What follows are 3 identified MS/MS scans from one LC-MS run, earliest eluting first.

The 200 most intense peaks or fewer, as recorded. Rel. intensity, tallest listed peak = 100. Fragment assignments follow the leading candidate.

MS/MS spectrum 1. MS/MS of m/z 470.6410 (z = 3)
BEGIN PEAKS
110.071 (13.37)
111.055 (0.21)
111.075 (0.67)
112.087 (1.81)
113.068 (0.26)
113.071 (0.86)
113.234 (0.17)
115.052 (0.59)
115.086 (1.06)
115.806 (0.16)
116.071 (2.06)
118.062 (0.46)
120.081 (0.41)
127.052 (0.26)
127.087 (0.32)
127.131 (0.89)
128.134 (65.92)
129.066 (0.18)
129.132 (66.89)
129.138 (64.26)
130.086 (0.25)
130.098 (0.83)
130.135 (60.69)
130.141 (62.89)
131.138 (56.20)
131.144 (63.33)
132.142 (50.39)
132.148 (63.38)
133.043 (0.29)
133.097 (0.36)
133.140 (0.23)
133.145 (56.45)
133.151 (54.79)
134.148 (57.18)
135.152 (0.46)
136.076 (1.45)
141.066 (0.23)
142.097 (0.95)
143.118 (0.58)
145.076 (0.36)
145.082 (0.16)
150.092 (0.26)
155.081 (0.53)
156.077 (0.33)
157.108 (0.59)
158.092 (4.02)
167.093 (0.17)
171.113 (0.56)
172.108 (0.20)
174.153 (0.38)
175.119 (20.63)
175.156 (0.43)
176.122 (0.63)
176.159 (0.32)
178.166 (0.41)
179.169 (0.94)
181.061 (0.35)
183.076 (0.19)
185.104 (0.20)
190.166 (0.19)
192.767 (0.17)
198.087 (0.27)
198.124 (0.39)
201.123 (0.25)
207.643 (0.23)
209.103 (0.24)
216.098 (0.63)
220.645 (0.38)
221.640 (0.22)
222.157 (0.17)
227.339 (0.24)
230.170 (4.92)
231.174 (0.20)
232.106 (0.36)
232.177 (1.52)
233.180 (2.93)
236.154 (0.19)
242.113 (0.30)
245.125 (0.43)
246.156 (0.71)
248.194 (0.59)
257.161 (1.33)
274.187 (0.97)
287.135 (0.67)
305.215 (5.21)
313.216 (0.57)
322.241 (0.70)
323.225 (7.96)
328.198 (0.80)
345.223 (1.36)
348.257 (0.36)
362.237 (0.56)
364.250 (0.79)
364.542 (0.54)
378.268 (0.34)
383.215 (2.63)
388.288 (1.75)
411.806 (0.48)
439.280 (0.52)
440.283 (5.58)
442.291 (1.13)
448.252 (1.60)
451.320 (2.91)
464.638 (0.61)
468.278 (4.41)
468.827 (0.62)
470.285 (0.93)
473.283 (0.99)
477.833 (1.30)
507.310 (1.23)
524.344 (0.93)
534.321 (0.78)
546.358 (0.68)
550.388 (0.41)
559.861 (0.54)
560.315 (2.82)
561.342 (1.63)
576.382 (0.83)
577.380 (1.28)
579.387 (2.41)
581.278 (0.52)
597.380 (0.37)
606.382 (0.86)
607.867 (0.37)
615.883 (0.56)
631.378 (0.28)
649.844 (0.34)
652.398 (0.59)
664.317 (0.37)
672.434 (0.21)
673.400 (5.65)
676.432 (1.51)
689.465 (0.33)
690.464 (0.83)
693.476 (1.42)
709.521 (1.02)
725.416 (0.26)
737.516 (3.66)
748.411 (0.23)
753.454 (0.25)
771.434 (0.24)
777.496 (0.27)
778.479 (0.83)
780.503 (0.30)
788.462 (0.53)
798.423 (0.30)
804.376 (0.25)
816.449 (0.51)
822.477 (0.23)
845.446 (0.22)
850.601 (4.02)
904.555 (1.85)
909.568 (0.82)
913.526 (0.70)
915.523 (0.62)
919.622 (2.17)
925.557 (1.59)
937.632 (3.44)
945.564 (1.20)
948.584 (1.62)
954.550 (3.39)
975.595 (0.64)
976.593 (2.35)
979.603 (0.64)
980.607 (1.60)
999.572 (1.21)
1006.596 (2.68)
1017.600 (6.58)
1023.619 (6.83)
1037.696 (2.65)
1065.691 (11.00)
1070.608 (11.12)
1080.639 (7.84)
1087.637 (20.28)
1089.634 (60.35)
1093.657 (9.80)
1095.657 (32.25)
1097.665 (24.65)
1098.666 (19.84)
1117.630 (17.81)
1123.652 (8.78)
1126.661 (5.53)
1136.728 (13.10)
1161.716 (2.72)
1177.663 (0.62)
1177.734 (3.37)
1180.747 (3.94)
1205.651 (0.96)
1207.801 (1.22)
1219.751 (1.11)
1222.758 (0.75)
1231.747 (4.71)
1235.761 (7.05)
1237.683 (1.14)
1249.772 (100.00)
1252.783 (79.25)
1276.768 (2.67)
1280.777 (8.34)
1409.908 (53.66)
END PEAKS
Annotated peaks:
175.119  y1
274.187  y2
345.223  y3
473.283  y4
560.315  y5
673.400  y6
737.516  b1
850.601  b2
937.632  b3
1065.691  b4
1136.728  b5
157.108  y1-H2O
158.092  y1-NH3
257.161  y2-NH3
328.198  y3-NH3
919.622  b3-H2O
524.344  b4-H2O++
559.861  b5-H2O++
709.521  a1
1037.696  a4
464.638  parent-H2O+++
1409.908  parent
112.087  Imm-R-NH3
305.215  whole tag
127.131  tag reporter
128.134  tag reporter
129.132  tag reporter
129.138  tag reporter
130.135  tag reporter
130.141  tag reporter
131.138  tag reporter
131.144  tag reporter
132.142  tag reporter
132.148  tag reporter
133.140  tag reporter
133.145  tag reporter
133.151  tag reporter
134.148  tag reporter
135.152  tag reporter
176.122  y1 isotope
Peptide: [TMTpro]-K[TMTpro]ISQAVR [very likely]

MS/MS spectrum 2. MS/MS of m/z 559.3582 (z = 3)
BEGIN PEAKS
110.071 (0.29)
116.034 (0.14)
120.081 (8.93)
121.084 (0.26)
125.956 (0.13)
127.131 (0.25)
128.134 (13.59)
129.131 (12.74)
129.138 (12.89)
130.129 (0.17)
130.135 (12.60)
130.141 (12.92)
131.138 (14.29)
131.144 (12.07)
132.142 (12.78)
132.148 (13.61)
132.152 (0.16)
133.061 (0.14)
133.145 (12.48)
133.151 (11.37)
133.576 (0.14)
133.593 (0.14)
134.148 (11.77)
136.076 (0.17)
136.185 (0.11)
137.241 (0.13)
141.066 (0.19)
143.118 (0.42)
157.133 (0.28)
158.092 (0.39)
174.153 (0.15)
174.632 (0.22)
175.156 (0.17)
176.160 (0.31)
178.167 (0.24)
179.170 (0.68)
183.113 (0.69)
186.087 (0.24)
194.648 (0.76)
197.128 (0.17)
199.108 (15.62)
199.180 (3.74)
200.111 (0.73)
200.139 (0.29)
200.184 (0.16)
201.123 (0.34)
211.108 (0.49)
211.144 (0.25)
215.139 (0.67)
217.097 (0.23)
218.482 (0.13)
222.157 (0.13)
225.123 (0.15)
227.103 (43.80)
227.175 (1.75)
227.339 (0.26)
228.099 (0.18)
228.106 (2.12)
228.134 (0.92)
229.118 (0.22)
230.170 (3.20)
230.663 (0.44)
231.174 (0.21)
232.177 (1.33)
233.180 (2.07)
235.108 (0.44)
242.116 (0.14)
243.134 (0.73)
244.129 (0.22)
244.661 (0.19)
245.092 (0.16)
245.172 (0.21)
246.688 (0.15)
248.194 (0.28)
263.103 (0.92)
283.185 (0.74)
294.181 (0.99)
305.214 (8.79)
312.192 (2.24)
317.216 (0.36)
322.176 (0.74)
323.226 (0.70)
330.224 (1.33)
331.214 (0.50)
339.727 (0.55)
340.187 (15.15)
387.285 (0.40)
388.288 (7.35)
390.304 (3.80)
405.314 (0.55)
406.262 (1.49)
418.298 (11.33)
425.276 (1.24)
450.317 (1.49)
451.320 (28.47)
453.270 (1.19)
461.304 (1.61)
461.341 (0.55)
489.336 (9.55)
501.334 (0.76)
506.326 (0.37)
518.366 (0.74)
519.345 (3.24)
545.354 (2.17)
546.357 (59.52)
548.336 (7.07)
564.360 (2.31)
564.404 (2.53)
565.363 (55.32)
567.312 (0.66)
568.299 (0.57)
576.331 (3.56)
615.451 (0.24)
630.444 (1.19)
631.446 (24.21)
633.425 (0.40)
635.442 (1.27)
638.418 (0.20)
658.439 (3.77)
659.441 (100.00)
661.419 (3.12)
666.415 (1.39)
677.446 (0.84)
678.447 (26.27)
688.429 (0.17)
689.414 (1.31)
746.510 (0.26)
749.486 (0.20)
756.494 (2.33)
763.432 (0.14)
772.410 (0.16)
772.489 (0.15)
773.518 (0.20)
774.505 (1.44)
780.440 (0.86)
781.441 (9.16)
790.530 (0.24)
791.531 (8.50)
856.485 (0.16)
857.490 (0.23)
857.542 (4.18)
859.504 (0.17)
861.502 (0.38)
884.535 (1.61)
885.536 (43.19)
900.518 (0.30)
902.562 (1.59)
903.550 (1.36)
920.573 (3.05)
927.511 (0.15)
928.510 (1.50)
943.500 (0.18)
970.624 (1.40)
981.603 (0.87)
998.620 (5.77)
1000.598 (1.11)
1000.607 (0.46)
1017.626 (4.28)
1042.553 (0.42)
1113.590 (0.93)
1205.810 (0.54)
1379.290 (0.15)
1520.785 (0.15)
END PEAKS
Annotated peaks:
451.320  y1
565.363  y2
283.185  y2++
678.447  y3
339.727  y3++
791.531  y4
920.573  y5
1017.626  y6
418.298  b1
489.336  b2
546.357  b3
659.441  b4
756.494  b5
885.536  b6
998.620  b7
548.336  y2-NH3
661.419  y3-NH3
331.214  y3-NH3++
773.518  y4-H2O
774.505  y4-NH3
902.562  y5-H2O
903.550  y5-NH3
1000.598  y6-NH3
390.304  a1
461.341  a2
518.366  a3
631.446  a4
857.542  a6
970.624  a7
199.108  internal-PE-CO
199.180  internal-LL-CO
200.139  internal-LN-CO
211.144  internal-IP
215.139  internal-EL-CO
225.123  internal-EL-H2O
227.103  internal-PE
227.175  internal-LL
228.134  internal-LN
243.134  internal-EL
322.176  internal-IPE-H2O
340.187  internal-IPE
453.270  internal-IPEL
567.312  internal-PELLN
305.214  whole tag
127.131  tag reporter
128.134  tag reporter
129.131  tag reporter
129.138  tag reporter
130.129  tag reporter
130.135  tag reporter
130.141  tag reporter
131.138  tag reporter
131.144  tag reporter
132.142  tag reporter
132.148  tag reporter
132.152  tag reporter
133.145  tag reporter
133.151  tag reporter
134.148  tag reporter
200.111  internal-PE-CO isotope
200.184  internal-LL-CO isotope
Peptide: [TMTpro]-LAGIPELLNK[TMTpro] [near certain]

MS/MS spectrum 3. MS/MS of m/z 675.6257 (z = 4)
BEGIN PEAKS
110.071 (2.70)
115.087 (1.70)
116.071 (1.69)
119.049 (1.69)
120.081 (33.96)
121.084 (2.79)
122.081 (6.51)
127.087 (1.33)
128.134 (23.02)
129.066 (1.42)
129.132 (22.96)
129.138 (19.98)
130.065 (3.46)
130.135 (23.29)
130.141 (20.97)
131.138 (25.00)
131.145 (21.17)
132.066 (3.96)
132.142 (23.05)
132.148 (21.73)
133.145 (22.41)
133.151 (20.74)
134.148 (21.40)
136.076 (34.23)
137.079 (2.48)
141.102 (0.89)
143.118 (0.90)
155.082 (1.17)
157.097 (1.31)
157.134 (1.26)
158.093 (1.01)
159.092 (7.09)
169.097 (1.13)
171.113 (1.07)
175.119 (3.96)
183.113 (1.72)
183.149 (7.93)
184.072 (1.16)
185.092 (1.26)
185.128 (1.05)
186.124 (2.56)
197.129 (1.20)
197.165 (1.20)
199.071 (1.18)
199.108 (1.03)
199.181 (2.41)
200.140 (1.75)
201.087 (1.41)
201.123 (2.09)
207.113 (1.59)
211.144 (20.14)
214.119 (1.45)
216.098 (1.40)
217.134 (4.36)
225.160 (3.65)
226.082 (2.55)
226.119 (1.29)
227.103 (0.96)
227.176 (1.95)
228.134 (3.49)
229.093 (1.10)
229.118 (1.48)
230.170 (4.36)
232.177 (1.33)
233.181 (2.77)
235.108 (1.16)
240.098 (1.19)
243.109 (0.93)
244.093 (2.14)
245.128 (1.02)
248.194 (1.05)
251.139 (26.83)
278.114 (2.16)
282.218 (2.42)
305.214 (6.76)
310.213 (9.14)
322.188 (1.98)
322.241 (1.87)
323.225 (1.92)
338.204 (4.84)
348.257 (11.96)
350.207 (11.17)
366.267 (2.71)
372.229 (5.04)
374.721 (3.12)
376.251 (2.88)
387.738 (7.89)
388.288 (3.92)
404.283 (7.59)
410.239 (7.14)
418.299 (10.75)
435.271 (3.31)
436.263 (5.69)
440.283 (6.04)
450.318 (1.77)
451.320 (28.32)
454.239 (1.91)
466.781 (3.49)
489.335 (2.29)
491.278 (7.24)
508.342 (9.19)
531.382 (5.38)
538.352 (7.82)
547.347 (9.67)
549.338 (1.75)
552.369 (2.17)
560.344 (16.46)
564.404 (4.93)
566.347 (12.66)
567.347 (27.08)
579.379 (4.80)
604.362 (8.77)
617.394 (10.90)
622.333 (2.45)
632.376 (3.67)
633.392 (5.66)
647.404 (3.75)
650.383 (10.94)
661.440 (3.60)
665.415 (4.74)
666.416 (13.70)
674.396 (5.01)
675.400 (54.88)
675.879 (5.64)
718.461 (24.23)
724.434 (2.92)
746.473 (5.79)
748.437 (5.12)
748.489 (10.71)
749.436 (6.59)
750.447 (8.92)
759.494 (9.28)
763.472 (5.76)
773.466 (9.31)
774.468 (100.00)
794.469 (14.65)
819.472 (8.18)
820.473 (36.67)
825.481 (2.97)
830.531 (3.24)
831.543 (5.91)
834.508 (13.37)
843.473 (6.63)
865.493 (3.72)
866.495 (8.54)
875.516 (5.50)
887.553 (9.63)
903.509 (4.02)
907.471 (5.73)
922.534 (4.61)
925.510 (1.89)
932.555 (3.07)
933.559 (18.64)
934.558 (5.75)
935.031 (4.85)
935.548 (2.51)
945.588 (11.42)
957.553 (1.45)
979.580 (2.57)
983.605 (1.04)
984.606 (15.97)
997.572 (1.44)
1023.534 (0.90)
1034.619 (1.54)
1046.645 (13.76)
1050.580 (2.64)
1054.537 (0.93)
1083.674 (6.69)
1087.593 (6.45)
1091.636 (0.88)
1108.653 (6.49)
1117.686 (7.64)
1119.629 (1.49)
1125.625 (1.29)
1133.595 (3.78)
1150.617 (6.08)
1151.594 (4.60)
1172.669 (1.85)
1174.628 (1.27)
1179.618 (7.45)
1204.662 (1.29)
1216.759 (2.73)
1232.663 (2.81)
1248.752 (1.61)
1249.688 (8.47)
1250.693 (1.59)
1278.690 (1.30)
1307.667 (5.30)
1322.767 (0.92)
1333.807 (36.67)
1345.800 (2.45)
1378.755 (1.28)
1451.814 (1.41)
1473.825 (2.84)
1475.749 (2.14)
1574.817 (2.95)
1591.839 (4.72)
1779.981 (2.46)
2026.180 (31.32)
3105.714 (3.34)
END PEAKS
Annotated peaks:
175.119  y1
322.188  y2
435.271  y3
661.440  y5
718.461  y6
831.543  y7
945.588  y8
1108.653  y9
604.362  y10++
404.283  b1
567.347  b2
666.416  b3
794.469  b4
922.534  b5
1150.617  b7
1249.688  b8
1591.839  b11
158.093  y1-NH3
549.338  b2-H2O
1133.595  b7-NH3
1232.663  b8-NH3
1475.749  b10-NH3
1574.817  b11-NH3
120.081  Imm-F
136.076  Imm-Y
305.214  whole tag
128.134  tag reporter
129.132  tag reporter
129.138  tag reporter
130.135  tag reporter
130.141  tag reporter
131.138  tag reporter
131.145  tag reporter
132.142  tag reporter
132.148  tag reporter
133.145  tag reporter
133.151  tag reporter
134.148  tag reporter
121.084  Imm-F isotope
137.079  Imm-Y isotope
1250.693  b8 isotope
Peptide: [TMTpro]-VYVQQNNVENVYNLGLIIFR [near certain]

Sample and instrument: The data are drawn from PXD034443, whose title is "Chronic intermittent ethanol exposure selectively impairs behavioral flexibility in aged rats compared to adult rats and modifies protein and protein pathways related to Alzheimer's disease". The sample originates from Rattus norvegicus. Conditions of this sample: material: hippocampus; time: aged (70 weeks old at start); tmt mix: ethanol gavage and water gavage rats; fraction: 5. Proteolysis was carried out with trypsin. The mass spectrometer was Q Exactive HF.